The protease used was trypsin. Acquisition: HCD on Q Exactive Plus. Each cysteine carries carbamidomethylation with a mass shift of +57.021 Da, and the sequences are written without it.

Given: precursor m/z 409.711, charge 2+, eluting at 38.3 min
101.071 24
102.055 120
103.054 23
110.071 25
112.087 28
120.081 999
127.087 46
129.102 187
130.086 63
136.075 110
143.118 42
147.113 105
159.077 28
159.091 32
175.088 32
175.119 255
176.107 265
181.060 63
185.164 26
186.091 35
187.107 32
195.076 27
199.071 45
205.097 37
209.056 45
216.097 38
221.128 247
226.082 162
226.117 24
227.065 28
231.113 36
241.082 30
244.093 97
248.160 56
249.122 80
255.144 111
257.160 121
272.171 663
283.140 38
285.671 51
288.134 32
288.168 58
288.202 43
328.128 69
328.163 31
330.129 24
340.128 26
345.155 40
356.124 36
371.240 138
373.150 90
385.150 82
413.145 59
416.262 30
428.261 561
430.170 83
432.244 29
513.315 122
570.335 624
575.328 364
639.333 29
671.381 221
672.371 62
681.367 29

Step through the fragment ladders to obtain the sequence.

With m/z 409.711 and charge 2+, the precursor has a neutral mass of 817.407 Da.

y ions: C-terminus first, starting mass water plus a proton (19.018):
y1 175.119: +156.101 = R
y2 272.171: +97.052 = P
y3 371.240: +99.069 = V
y4 428.261: +57.021 = G
y5 575.328: +147.067 = F
Gap from the last y ion to MH+: 243.09 = a gap that fits D + Q, or E + N, or G + W (order open)

Reading, N- to C-terminus: [243.09 Da]FGVPR (unresolved stretches are given as masses).

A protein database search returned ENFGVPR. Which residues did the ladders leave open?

243.09 Da is EN, whose residues add up to 243.086.
The whole peptide comes to 817.408 Da, against 817.407 measured.

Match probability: 0.99
Identified fragments:
a(1): 102.055
immonium R-NH3: 112.087
immonium F: 120.081
y(1): 175.119
internal FG: 205.097
a(2): 216.097
b(2)-H2O: 226.082
b(2)-NH3: 227.065
b(2): 244.093
y(2)-NH3: 255.144
y(2): 272.171
y(5)^2: 288.168
y(3): 371.240
b(3)-H2O: 373.150
y(4): 428.261
b(4)-H2O: 430.170
y(5): 575.328
Likely co-fragmented peptide: FTGPQIR, charge 2, m/z 409.73; its peaks: b(2) 249.122, y(2) 288.202, y(3) 416.262, y(4) 513.315, y(5) 570.335, y(6) 671.381